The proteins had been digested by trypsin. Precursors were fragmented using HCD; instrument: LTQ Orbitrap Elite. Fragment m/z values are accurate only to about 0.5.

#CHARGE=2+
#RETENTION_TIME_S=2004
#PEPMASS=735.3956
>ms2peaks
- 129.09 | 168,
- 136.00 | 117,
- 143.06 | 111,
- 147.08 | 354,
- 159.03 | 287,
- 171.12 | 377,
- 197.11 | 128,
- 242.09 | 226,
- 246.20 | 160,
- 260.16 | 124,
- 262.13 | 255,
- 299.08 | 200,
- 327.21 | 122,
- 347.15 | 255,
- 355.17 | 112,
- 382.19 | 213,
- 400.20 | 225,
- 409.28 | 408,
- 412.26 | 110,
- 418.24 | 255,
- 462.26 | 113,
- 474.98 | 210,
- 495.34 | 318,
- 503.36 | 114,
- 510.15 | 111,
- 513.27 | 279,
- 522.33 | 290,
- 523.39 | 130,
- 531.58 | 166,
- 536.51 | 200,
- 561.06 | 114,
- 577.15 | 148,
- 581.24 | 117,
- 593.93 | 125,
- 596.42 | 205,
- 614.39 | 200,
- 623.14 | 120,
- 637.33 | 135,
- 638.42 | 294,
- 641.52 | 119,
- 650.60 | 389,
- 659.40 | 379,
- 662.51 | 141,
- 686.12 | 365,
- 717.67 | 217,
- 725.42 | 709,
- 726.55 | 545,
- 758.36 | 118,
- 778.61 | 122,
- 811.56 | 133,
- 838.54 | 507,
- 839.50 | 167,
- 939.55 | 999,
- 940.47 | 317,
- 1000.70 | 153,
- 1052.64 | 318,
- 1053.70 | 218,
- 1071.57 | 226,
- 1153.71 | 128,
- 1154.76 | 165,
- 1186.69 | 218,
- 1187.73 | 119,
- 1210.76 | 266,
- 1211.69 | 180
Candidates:
1) TGTGTLTISGYATVK, probability 99%
Bond coverage: 12 of 14
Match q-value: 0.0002
Neutral mass: 1468.777 Da
Order taken from the database: T1-G2, Y11-A12
Assignments:
129.09 y(1)-H2O
136.00 immonium Y
147.08 y(1)
159.03 b(2)
242.09 b(3)-H2O
246.20 y(2)
260.16 b(3)
299.08 b(4)-H2O
347.15 y(3)
400.20 b(5)-H2O
418.24 b(5) or y(4)
503.36 a(6)
513.27 b(6)-H2O
581.24 y(5)
614.39 b(7)-H2O
638.42 y(6)
725.42 y(7)
838.54 y(8)
839.50 y(8) iso1
939.55 y(9)
940.47 y(9) iso1
1052.64 y(10)
1053.70 y(10) iso1
1153.71 y(11)
1210.76 y(12)
1211.69 y(12) iso1